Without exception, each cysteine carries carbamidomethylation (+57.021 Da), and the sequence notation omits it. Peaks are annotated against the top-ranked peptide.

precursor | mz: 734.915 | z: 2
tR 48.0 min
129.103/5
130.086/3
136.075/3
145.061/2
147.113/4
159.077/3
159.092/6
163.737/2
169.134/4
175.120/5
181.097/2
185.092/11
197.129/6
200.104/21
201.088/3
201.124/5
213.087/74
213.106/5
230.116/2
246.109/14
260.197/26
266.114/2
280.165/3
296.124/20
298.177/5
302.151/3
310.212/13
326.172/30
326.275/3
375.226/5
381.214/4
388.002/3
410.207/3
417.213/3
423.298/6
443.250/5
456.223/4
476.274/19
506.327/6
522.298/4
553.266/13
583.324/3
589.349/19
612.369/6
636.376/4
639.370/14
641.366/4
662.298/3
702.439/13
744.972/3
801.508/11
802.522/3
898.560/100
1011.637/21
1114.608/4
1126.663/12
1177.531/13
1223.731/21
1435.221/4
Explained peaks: {"147.113": "y1", "260.197": "y2", "375.226": "y3", "476.274": "y4", "589.349": "y5", "702.439": "y6", "801.508": "y7", "898.560": "y8", "1011.637": "y9", "506.327": "y9^2", "1126.663": "y10", "1223.731": "y11", "612.369": "y11^2", "145.061": "b2", "246.109": "b3", "129.103": "y1-H2O", "130.086": "y1-NH3", "553.266": "b6-H2O", "159.077": "internal GT", "169.134": "internal PV-CO", "185.092": "internal PD-CO", "197.129": "internal PV", "213.087": "internal PD", "310.212": "internal LPV", "326.172": "internal PDL", "423.298": "internal LPVL", "443.250": "internal LLTD", "639.370": "internal PVLLTD"}
Top candidate: SGTPDLPVLLTDLK, 99%
Molecular formula: C66H113N15O22; Monoisotopic mass: 1467.8185 Da; Share of listed intensity explained: 76%; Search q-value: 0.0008; Source protein: Aldehyde dehydrogenase 1A1 (ALDH1A1, P00352); Taxon: Homo sapiens; Peptide ends: one end was not made by the enzyme; Stretches of unproven order: S1-G2

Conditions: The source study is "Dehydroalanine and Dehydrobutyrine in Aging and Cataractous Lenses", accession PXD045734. This sample is of Homo sapiens origin. Experimental condition: material: lens fiber cells; extract: urea-insoluble fraction. Digestion of the proteins employed trypsin. Setup: Q Exactive, HCD.